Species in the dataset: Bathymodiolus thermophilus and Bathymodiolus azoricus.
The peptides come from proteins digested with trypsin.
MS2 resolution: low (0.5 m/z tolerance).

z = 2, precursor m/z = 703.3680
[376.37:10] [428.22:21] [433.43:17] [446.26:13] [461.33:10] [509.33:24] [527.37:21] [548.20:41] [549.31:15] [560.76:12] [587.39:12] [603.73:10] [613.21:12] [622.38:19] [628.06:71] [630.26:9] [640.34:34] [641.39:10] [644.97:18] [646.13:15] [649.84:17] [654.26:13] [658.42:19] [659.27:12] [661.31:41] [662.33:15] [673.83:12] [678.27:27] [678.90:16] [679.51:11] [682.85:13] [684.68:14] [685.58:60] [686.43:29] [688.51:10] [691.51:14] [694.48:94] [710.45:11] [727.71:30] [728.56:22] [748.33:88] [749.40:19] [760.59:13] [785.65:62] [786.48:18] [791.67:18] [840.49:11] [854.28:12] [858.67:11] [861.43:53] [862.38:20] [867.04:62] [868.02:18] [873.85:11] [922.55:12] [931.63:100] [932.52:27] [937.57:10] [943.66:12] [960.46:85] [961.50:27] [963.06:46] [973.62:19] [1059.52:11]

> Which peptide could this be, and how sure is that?
1. TGSTVVLSIDGSNR (confidence 99%)

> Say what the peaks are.
b5-H2O at 428.22 | b5 at 446.26 | y5 at 548.20 | y5 iso1 at 549.31 | b7-H2O at 640.34 | b7-H2O iso1 at 641.39 | b7 at 658.42 | y6 at 661.31 | y6 iso1 at 662.33 | parent-H2O++ at 694.48 | y7 at 748.33 | y7 iso1 at 749.40 | b9-H2O at 840.49 | y8 at 861.43 | y8 iso1 at 862.38 | y9 at 960.46 | y9 iso1 at 961.50 | y10 at 1059.52

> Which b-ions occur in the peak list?
b5 and b7.

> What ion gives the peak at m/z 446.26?
The ion observed at m/z 446.26 is b5. It represents the first 5 residues (TGSTV), charge 1+.

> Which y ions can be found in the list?
y5, y6, y7, y8, y9 and y10.